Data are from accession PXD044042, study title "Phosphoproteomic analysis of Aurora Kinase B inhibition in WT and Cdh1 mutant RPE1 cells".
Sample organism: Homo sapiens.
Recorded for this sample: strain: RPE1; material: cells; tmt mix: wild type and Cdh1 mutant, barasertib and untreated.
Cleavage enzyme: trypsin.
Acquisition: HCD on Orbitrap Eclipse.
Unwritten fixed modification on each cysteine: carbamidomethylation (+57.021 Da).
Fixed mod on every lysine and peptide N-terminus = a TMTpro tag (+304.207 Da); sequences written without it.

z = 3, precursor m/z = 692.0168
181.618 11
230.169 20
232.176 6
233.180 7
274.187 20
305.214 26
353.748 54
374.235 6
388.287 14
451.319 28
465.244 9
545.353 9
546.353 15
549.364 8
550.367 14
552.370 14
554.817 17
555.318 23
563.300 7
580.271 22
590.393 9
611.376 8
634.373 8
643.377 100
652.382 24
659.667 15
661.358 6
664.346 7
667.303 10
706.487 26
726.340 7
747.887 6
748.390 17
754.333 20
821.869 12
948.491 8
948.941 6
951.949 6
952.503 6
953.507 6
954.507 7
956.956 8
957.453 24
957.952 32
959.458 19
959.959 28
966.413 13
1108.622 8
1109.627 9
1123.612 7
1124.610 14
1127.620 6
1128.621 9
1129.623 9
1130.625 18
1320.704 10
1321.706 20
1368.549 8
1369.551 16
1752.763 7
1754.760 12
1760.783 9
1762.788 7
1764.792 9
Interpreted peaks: cleaved tag 305.214, y(3)^2 353.748, y(1) 451.319, b(1) 465.244, y(7)^2 554.817, y(7)^2 M+1 555.318, b(2) 580.271, y(2)-NH3 590.393, b(3) 667.303, y(3) 706.487, a(4) 726.340, y(11)^2 747.887, b(4) 754.333, b(6) 966.413, y(7) 1108.622, y(7) M+1 1109.627, y(9) 1320.704, b(10) 1368.549
Ranking: {"CDSSPDSAEDVRK": "99%"}
Calculated monoisotopic mass: 2073.0294 Da
Bond coverage: 7 of 12
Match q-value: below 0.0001
Observed mass: 2073.029 Da